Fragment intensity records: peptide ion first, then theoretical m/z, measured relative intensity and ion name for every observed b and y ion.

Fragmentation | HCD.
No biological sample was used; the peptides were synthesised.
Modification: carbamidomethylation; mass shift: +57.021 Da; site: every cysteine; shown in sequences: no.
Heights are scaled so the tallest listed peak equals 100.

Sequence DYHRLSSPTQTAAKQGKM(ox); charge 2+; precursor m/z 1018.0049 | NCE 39
mz=166.053; height=48; annotation=y1
mz=294.148; height=61; annotation=y2
mz=351.170; height=100; annotation=y3
mz=416.156; height=52; annotation=b3
mz=479.228; height=43; annotation=y4
mz=529.257; height=17; annotation=b9 2+
mz=572.258; height=80; annotation=b4
mz=593.286; height=51; annotation=b10 2+
mz=607.323; height=48; annotation=y5
mz=643.810; height=93; annotation=b11 2+
mz=678.360; height=21; annotation=y6
mz=679.328; height=49; annotation=b12 2+
mz=685.342; height=17; annotation=b5
mz=714.847; height=52; annotation=b13 2+
mz=749.397; height=15; annotation=y7
mz=772.374; height=61; annotation=b6
mz=778.894; height=20; annotation=b14 2+
mz=842.924; height=96; annotation=b15 2+
mz=859.406; height=73; annotation=b7
mz=871.434; height=57; annotation=b16 2+
mz=935.482; height=49; annotation=b17 2+
mz=978.504; height=24; annotation=y9
mz=1057.506; height=33; annotation=b9
mz=1185.565; height=33; annotation=b10
mz=1286.612; height=31; annotation=b11
mz=1357.650; height=31; annotation=b12
mz=1428.687; height=28; annotation=b13
mz=1556.782; height=20; annotation=b14

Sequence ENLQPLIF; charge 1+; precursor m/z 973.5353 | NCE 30
mz=244.093; height=83; annotation=b2
mz=279.170; height=60; annotation=y2
mz=357.177; height=56; annotation=b3
mz=392.254; height=6; annotation=y3
mz=485.235; height=24; annotation=b4
mz=489.307; height=100; annotation=y4
mz=582.288; height=6; annotation=b5
mz=695.372; height=11; annotation=b6
mz=808.456; height=10; annotation=b7

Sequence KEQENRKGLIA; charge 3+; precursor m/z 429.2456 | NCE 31
mz=203.139; height=22; annotation=y2
mz=258.145; height=4; annotation=b2
mz=386.245; height=4; annotation=y7 2+
mz=457.246; height=7; annotation=b7 2+
mz=485.757; height=41; annotation=b8 2+
mz=514.796; height=9; annotation=y9 2+
mz=515.246; height=4; annotation=b4
mz=542.299; height=100; annotation=b9 2+
mz=579.317; height=22; annotation=y10 2+
mz=598.841; height=11; annotation=b10 2+
mz=771.484; height=4; annotation=y7
mz=785.390; height=9; annotation=b6
mz=900.526; height=7; annotation=y8
mz=970.506; height=4; annotation=b8

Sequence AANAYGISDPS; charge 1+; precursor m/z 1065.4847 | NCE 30
mz=143.081; height=5; annotation=b2
mz=203.103; height=94; annotation=y2
mz=257.124; height=66; annotation=b3
mz=318.130; height=17; annotation=y3
mz=328.162; height=100; annotation=b4
mz=491.225; height=28; annotation=b5
mz=548.246; height=44; annotation=b6
mz=575.267; height=9; annotation=y6
mz=661.330; height=37; annotation=b7
mz=738.330; height=6; annotation=y7
mz=748.362; height=8; annotation=b8
mz=863.389; height=8; annotation=b9

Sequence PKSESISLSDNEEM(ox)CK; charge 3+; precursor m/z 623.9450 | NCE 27
mz=147.113; height=14; annotation=y1
mz=226.155; height=20; annotation=b2
mz=307.143; height=29; annotation=y2
mz=313.187; height=5; annotation=b3
mz=321.676; height=5; annotation=b6 2+
mz=356.636; height=2; annotation=y5 2+
mz=365.193; height=9; annotation=b7 2+
mz=413.657; height=12; annotation=y6 2+
mz=421.735; height=9; annotation=b8 2+
mz=442.230; height=5; annotation=b4
mz=454.179; height=29; annotation=y3
mz=465.251; height=12; annotation=b9 2+
mz=471.171; height=5; annotation=y7 2+
mz=514.687; height=23; annotation=y8 2+
mz=522.764; height=29; annotation=b10 2+
mz=529.262; height=16; annotation=b5
mz=571.229; height=12; annotation=y9 2+
mz=579.786; height=12; annotation=b11 2+
mz=583.221; height=59; annotation=y4
mz=614.745; height=7; annotation=y10 2+
mz=642.346; height=52; annotation=b6
mz=644.307; height=14; annotation=b12 2+
mz=708.828; height=4; annotation=b13 2+
mz=712.264; height=36; annotation=y5
mz=729.378; height=93; annotation=b7
mz=826.307; height=55; annotation=y6
mz=842.462; height=36; annotation=b8
mz=929.494; height=9; annotation=b9
mz=941.334; height=64; annotation=y7
mz=1028.366; height=100; annotation=y8
mz=1044.521; height=11; annotation=b10
mz=1141.450; height=12; annotation=y9
mz=1228.482; height=9; annotation=y10

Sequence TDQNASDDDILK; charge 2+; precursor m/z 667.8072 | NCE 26
mz=147.113; height=19; annotation=y1
mz=217.082; height=29; annotation=b2
mz=260.197; height=20; annotation=y2
mz=345.140; height=23; annotation=b3
mz=373.281; height=7; annotation=y3
mz=438.719; height=2; annotation=y8 2+
mz=459.183; height=17; annotation=b4
mz=488.308; height=7; annotation=y4
mz=530.221; height=25; annotation=b5
mz=559.770; height=36; annotation=y10 2+
mz=603.335; height=14; annotation=y5
mz=617.283; height=6; annotation=y11 2+
mz=718.362; height=28; annotation=y6
mz=732.279; height=1; annotation=b7
mz=805.394; height=100; annotation=y7
mz=847.306; height=1; annotation=b8
mz=876.431; height=58; annotation=y8
mz=962.333; height=2; annotation=b9
mz=990.474; height=63; annotation=y9
mz=1075.417; height=2; annotation=b10
mz=1118.532; height=9; annotation=y10
mz=1188.501; height=1; annotation=b11
mz=1233.559; height=2; annotation=y11

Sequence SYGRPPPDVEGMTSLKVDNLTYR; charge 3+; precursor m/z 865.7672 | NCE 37
mz=175.119; height=33; annotation=y1
mz=251.103; height=19; annotation=b2
mz=338.182; height=6; annotation=y2
mz=439.230; height=5; annotation=y3
mz=464.225; height=55; annotation=b4
mz=549.764; height=7; annotation=b10 2+
mz=578.275; height=28; annotation=b11 2+
mz=655.359; height=7; annotation=y11 2+
mz=666.357; height=65; annotation=y5
mz=781.384; height=50; annotation=y6
mz=870.410; height=92; annotation=b8
mz=880.452; height=100; annotation=y7
mz=969.479; height=21; annotation=b9
mz=1008.547; height=59; annotation=y8
mz=1066.538; height=18; annotation=y19 2+
mz=1098.521; height=26; annotation=b10
mz=1121.631; height=22; annotation=y9
mz=1155.543; height=46; annotation=b11
mz=1208.663; height=31; annotation=y10
mz=1309.711; height=20; annotation=y11

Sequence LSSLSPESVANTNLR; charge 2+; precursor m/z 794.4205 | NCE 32
mz=175.119; height=6; annotation=y1
mz=201.123; height=12; annotation=b2
mz=288.155; height=11; annotation=b3
mz=288.203; height=1; annotation=y2
mz=402.246; height=2; annotation=y3
mz=488.271; height=3; annotation=b5
mz=503.294; height=3; annotation=y4
mz=550.788; height=16; annotation=y10 2+
mz=594.304; height=2; annotation=y11 2+
mz=617.337; height=6; annotation=y5
mz=688.374; height=18; annotation=y6
mz=787.442; height=8; annotation=y7
mz=874.474; height=19; annotation=y8
mz=1003.517; height=8; annotation=y9
mz=1100.569; height=100; annotation=y10
mz=1187.601; height=34; annotation=y11
mz=1300.686; height=3; annotation=y12
mz=1387.718; height=3; annotation=y13

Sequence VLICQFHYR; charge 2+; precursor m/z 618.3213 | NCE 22
mz=175.119; height=11; annotation=y1
mz=213.160; height=48; annotation=b2
mz=326.244; height=12; annotation=b3
mz=338.182; height=22; annotation=y2
mz=455.703; height=23; annotation=y6 2+
mz=475.241; height=17; annotation=y3
mz=486.274; height=4; annotation=b4
mz=512.245; height=100; annotation=y7 2+
mz=568.787; height=29; annotation=y8 2+
mz=614.333; height=5; annotation=b5
mz=622.310; height=17; annotation=y4
mz=750.368; height=16; annotation=y5
mz=761.401; height=5; annotation=b6
mz=898.460; height=12; annotation=b7
mz=910.399; height=54; annotation=y6
mz=1023.483; height=42; annotation=y7
mz=1061.524; height=6; annotation=b8

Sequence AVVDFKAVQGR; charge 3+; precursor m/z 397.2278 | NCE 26
mz=171.113; height=19; annotation=b2
mz=232.140; height=3; annotation=y2
mz=329.703; height=9; annotation=y6 2+
mz=360.199; height=7; annotation=y3
mz=403.238; height=42; annotation=y7 2+
mz=459.267; height=12; annotation=y4
mz=460.751; height=37; annotation=y8 2+
mz=510.285; height=100; annotation=y9 2+
mz=530.305; height=41; annotation=y5
mz=559.819; height=7; annotation=y10 2+
mz=658.399; height=10; annotation=y6
mz=660.372; height=1; annotation=b6
mz=805.468; height=5; annotation=y7
mz=920.495; height=2; annotation=y8

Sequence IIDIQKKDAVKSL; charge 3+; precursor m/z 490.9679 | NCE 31
mz=132.102; height=4; annotation=y1
mz=219.134; height=8; annotation=y2
mz=227.175; height=11; annotation=b2
mz=342.202; height=5; annotation=b3
mz=347.229; height=11; annotation=y3
mz=446.297; height=1; annotation=y4
mz=508.809; height=6; annotation=y9 2+
mz=517.334; height=2; annotation=y5
mz=565.351; height=13; annotation=y10 2+
mz=622.864; height=100; annotation=y11 2+
mz=626.885; height=2; annotation=b11 2+
mz=632.361; height=3; annotation=y6
mz=670.401; height=7; annotation=b12 2+
mz=679.406; height=52; annotation=y12 2+
mz=760.456; height=5; annotation=y7
mz=888.551; height=4; annotation=y8
mz=1016.610; height=2; annotation=y9

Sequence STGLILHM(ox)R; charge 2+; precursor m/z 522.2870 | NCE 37
mz=175.119; height=47; annotation=y1
mz=189.087; height=57; annotation=b2
mz=246.108; height=80; annotation=b3
mz=286.652; height=29; annotation=y4 2+
mz=322.154; height=25; annotation=y2
mz=343.194; height=33; annotation=y5 2+
mz=359.193; height=39; annotation=b4
mz=399.736; height=10; annotation=y6 2+
mz=428.247; height=8; annotation=y7 2+
mz=459.213; height=76; annotation=y3
mz=572.297; height=100; annotation=y4
mz=685.381; height=75; annotation=y5
mz=798.465; height=8; annotation=y6
mz=855.487; height=35; annotation=y7